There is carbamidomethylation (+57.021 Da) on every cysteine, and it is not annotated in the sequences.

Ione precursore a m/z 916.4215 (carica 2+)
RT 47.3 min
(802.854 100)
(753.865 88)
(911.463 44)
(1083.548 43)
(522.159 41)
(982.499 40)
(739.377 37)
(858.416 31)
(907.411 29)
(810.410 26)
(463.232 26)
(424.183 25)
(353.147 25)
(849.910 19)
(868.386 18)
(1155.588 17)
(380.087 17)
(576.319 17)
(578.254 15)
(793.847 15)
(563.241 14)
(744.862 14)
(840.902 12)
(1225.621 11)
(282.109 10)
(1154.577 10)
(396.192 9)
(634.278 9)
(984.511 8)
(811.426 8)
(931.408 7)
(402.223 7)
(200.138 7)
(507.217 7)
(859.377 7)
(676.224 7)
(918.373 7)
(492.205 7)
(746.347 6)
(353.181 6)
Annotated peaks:
| m/z | ion |
|---|---|
| 200.138 | a2 |
| 463.232 | y4 |
| 522.159 | int. PDS[Phospho]AA |
| 576.319 | y5 |
| 739.377 | y6 |
| 753.865 | y15-H3PO4^2+ |
| 793.847 | y15-H2O^2+ |
| 802.854 | y15^2+ |
| 810.410 | y7 |
| 907.411 | prec-H2O^2+ |
| 911.463 | y8 |
| 982.499 | y9 |
| 1083.548 | y10 |
| 1154.577 | y11 |
| 1225.621 | y12 |
Proposed sequence: QVPDS[Phospho]AATATAYLCGVK, 99%
Precursor mass error: +3.3 ppm
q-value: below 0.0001
From protein: Intestinal-type alkaline phosphatase (ALPI, P09923)
Position in protein: 107-123
Measured neutral mass: 1830.828 Da

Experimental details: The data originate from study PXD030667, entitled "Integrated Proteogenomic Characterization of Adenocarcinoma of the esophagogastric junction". The sample was prepared from Homo sapiens. The digesting enzyme was trypsin. The spectra were recorded on autoflex.